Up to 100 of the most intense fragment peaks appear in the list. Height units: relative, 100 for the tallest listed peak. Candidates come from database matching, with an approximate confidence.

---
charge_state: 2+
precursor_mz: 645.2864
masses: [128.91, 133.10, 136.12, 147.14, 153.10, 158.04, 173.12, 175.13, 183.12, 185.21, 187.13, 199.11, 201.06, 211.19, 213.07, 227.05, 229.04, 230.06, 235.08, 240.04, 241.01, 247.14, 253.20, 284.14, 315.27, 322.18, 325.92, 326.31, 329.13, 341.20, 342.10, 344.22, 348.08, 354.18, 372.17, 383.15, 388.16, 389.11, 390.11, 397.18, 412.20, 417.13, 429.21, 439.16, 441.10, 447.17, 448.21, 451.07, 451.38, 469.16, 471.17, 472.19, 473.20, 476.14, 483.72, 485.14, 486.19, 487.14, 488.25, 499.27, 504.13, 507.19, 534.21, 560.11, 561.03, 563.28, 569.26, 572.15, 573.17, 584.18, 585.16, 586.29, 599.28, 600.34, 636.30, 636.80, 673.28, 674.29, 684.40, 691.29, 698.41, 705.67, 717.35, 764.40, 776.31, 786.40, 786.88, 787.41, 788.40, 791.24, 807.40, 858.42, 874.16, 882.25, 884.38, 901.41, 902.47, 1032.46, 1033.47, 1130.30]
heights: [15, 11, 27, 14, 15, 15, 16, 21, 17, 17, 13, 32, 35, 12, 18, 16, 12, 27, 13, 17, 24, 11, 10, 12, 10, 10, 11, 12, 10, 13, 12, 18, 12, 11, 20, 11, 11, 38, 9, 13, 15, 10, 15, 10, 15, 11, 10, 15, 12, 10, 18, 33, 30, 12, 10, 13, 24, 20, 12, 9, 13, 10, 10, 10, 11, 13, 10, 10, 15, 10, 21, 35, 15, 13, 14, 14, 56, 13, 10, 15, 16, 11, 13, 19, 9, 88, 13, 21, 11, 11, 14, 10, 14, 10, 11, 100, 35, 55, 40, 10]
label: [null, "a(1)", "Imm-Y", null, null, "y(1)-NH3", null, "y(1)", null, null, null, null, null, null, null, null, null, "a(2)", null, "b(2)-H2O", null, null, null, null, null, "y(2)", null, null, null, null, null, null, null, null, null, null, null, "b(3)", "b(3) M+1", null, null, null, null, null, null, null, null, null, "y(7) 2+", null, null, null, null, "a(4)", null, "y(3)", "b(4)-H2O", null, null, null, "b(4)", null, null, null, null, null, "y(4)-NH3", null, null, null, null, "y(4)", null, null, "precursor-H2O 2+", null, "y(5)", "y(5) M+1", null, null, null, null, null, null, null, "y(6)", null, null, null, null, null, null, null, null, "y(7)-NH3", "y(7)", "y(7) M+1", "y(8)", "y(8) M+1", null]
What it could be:
  C(cam)PMDLSTYFR (99%)
Formula: C56H84N14O17S2
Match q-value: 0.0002
Source protein: Iron-regulated ABC transporter membrane component SufB (Tery_4355, Q10WM7)
Position in protein: 199-208
Taxon: Trichodesmium erythraeum
Residues whose order the peaks leave open: C1-P2

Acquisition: Sample from Trichodesmium erythraeum IMS101. Proteins extracted, embedded in polyacrylamide tube gel, reduced, alkylated, trypsin digested, peptides extracted; label-free LC-MS/MS on Orbitrap Fusion. Recorded for this sample: strain: IMS101. Protease: trypsin. MS instrument: Orbitrap Fusion. Fragment masses are of low resolution, good to about 0.5 m/z.